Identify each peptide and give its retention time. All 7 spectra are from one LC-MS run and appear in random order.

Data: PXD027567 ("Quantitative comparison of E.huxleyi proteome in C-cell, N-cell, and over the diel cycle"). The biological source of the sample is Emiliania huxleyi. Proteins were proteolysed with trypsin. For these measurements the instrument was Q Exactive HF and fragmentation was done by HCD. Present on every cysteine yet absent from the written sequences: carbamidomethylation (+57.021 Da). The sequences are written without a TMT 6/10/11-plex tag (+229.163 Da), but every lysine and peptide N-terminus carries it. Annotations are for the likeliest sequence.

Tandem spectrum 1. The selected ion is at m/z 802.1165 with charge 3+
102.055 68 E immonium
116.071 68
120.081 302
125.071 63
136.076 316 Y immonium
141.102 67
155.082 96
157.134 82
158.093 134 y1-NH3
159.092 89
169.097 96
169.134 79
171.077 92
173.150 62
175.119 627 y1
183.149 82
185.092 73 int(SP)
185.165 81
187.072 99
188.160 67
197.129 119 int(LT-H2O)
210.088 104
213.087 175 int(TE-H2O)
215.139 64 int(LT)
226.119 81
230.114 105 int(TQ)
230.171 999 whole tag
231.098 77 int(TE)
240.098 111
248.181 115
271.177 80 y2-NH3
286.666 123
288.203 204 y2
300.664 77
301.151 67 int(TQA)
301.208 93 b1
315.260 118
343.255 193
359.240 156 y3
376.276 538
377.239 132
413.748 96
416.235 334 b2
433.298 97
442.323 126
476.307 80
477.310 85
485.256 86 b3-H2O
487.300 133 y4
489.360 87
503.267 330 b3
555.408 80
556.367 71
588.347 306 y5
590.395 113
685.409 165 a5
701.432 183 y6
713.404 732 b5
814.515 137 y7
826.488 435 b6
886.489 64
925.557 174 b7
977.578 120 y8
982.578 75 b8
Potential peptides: {"ADSPLLVGSTEQYILTQALR": 0.99}
Eluted at 229.3 min

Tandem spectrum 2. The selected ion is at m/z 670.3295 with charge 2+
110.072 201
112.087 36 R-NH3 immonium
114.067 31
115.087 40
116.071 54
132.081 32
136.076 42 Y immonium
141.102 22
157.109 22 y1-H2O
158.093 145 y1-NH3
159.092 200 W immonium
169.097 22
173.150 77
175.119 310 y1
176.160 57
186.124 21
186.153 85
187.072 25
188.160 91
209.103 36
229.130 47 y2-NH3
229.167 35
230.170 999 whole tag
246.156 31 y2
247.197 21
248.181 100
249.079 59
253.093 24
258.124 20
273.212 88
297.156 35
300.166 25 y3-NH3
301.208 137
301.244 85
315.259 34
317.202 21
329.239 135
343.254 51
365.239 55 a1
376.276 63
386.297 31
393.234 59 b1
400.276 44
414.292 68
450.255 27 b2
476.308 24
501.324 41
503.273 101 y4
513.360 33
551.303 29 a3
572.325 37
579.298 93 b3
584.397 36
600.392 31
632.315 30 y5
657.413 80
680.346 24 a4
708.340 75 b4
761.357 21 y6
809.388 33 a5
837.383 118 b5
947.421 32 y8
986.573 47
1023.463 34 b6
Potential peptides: {"YGEEEWAAR": 0.99}
Eluted at 68.1 min

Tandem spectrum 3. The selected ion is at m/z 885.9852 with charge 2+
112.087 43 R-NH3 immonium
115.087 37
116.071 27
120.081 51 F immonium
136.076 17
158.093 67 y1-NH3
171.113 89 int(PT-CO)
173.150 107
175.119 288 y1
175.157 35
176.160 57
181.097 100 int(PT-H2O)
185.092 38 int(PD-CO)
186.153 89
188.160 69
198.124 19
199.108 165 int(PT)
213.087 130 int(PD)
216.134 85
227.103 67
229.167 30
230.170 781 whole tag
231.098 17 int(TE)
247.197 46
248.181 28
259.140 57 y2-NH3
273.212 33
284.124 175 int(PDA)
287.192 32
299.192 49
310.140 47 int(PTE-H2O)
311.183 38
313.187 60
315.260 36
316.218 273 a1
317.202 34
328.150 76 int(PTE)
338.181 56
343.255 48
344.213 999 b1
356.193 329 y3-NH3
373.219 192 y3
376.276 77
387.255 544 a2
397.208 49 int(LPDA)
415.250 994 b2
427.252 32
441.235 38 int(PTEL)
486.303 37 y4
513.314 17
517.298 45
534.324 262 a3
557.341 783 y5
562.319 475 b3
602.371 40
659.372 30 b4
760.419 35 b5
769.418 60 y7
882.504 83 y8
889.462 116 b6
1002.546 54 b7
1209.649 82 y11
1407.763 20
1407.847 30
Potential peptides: {"NAFPTELPDALPTR": 0.99}
Eluted at 171.5 min

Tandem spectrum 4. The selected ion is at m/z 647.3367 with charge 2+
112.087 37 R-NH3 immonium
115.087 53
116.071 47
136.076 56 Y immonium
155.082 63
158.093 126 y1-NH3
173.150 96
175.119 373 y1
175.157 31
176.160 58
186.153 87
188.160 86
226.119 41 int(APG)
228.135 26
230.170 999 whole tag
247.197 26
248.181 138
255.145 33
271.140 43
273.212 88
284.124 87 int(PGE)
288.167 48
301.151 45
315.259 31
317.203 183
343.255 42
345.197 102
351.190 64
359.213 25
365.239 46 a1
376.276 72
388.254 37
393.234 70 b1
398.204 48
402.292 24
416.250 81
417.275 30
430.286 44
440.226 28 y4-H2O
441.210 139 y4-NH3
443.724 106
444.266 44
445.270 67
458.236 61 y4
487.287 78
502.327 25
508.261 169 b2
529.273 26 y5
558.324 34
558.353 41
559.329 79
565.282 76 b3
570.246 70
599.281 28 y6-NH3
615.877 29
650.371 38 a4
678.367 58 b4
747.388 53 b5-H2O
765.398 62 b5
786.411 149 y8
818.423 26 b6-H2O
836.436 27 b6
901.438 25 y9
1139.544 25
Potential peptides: {"YDGLSAPGER": 0.99}
Eluted at 61.0 min

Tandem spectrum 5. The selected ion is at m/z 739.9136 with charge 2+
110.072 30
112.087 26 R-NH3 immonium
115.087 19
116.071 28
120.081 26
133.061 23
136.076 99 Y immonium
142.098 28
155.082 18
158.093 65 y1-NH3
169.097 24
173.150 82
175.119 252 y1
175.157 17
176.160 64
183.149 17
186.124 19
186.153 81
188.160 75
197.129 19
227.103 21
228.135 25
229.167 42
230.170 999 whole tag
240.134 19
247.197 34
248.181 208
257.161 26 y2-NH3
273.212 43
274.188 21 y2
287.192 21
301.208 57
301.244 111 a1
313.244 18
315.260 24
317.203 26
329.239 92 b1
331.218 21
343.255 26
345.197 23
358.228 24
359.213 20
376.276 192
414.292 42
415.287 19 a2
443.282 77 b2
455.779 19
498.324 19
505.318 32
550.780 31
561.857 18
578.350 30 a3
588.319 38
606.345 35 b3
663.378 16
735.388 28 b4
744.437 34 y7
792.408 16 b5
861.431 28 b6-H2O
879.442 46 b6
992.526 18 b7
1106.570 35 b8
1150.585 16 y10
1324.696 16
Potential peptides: {"VNYEGSLNVVR": 0.99}
Eluted at 111.1 min

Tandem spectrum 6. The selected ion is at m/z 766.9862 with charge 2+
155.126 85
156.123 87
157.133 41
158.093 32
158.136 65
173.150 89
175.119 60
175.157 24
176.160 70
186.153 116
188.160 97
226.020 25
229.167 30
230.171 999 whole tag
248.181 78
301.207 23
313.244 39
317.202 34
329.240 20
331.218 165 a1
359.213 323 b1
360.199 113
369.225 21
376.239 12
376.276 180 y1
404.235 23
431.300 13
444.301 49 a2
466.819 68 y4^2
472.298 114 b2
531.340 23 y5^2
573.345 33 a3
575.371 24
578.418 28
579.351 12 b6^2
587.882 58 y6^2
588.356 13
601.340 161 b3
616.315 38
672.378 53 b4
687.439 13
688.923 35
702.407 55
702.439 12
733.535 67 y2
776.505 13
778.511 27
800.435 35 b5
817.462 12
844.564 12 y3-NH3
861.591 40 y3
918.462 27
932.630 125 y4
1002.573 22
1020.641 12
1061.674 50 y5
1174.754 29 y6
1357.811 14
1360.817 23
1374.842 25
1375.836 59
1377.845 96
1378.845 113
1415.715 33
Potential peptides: {"ELEAQKK": 0.99}
Eluted at 38.9 min

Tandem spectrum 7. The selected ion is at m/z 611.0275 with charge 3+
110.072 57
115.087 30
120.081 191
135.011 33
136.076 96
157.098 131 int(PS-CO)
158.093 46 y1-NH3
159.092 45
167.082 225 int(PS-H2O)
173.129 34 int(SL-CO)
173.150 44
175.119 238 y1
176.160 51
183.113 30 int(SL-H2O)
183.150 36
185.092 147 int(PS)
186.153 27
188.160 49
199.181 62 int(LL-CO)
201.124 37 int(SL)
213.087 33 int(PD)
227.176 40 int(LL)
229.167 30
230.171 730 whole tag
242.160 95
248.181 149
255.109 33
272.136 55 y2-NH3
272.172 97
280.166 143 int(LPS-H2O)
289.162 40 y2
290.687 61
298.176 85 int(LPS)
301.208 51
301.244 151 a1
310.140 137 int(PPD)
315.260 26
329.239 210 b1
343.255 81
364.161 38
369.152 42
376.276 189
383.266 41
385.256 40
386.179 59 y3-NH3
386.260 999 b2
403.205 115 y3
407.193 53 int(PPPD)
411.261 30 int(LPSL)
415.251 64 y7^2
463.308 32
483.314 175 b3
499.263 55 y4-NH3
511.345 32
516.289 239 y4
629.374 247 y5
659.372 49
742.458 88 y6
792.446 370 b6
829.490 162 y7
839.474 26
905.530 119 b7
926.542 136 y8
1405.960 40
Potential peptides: {"VGPPPDLPSLLLNNR": 0.99}
Eluted at 204.7 min